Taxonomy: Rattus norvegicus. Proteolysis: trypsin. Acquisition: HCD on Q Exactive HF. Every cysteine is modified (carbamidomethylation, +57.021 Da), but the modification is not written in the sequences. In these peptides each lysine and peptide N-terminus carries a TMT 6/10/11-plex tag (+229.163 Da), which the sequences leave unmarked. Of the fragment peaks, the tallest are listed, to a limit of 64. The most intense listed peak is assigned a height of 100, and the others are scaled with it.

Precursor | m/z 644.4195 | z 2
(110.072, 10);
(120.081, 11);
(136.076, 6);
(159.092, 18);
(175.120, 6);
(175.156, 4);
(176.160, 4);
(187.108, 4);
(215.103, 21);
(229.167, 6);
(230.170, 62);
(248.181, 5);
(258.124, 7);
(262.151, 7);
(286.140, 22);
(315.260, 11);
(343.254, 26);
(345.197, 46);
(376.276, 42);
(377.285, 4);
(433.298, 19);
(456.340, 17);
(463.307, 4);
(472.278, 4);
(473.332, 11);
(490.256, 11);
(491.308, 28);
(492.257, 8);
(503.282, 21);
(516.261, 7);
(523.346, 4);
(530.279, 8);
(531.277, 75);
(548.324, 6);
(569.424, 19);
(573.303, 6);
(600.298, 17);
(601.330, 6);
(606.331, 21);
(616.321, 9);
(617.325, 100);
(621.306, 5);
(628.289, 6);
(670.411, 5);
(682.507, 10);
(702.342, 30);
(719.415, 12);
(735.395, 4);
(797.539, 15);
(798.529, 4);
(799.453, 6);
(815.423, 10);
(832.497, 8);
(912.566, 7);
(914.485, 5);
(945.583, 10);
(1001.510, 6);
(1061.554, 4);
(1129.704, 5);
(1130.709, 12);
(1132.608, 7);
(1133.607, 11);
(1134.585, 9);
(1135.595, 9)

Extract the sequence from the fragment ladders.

The precursor's neutral mass is 1286.824 Da, given m/z 644.4195 and charge 2+.

y series from the C-terminal end, starting value H2O + H+ (19.018):
y1 376.276: +357.258 = K(+229.16)
y2 491.308: +115.032 = D
y3 606.331: +115.023 = tentatively D
y4 719.415: +113.084 = L/I
y5 832.497: +113.082 = L/I
y6 945.583: +113.086 = L/I
How far from the last y ion to MH+? 342.25 = L/I with the terminal +229.16

b series, N-terminal end first, starting from the mass of a proton (1.007):
b1 343.254: +342.247 = L/I with the terminal +229.16
b2 456.340: +113.086 = L/I
b3 569.424: +113.084 = L/I
b4 682.507: +113.083 = L/I
b5 797.539: +115.032 = tentatively D
b6 912.566: +115.027 = D
Final b -> MH+ less water: 357.26 = K(+229.16)

These singly charged ions give only part of the sequence: LLLL[115.032 Da]DK. Read L as L or I.

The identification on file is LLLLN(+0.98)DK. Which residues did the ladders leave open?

115.032 = N(+0.98) (calculated 115.027)
Peptide mass: 1286.822 Da (calculated).

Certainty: confident, 99%
Peak identities: 230.17 -> cleaved tag; 315.26 -> a1+; 343.25 -> b1+; 376.28 -> y1+; 456.34 -> b2+; 491.31 -> y2+; 569.42 -> b3+; 606.33 -> y3+; 682.51 -> b4+; 719.42 -> y4+; 797.54 -> b5+; 832.50 -> y5+; 912.57 -> b6+; 945.58 -> y6+